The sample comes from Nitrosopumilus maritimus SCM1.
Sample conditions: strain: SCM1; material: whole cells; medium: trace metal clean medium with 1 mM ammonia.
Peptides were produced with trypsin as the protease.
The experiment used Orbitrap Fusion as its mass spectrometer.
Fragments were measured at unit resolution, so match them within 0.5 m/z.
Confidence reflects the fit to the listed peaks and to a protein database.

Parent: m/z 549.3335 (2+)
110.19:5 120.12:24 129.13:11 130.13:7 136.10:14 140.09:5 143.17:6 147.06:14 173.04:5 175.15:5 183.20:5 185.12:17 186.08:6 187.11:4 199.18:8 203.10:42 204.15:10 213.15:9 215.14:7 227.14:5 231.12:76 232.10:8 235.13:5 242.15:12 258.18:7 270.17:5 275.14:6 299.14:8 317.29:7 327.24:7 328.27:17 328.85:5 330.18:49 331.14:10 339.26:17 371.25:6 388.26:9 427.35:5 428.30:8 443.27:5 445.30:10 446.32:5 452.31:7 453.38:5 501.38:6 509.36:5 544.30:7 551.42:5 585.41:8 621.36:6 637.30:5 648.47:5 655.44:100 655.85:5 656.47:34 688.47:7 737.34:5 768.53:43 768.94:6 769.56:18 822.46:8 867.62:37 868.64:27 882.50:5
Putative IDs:
  TEVLPIQLGK [0.99]
Modified residues: none
Chemical formula: C50H88N12O15
Monoisotopic mass: 1096.6492 Da
Precursor error: +2.9 ppm
Share of listed intensity explained: 53%
Organism: Nitrosopumilus maritimus
Order not shown by the fragments: T1-E2, P5-I6
Identified fragments: y(1) at 147.06, y(2) at 204.15, y(3) at 317.29, y(4) at 445.30, y(6) at 655.44, y(6)^2 at 328.27, y(7) at 768.53, y(8) at 867.62, b(2) at 231.12, b(3) at 330.18, b(4) at 443.27, y(1)-H2O at 129.13, y(3)-H2O at 299.14, y(4)-H2O at 427.35, y(4)-NH3 at 428.30, b(2)-H2O at 213.15, a(2) at 203.10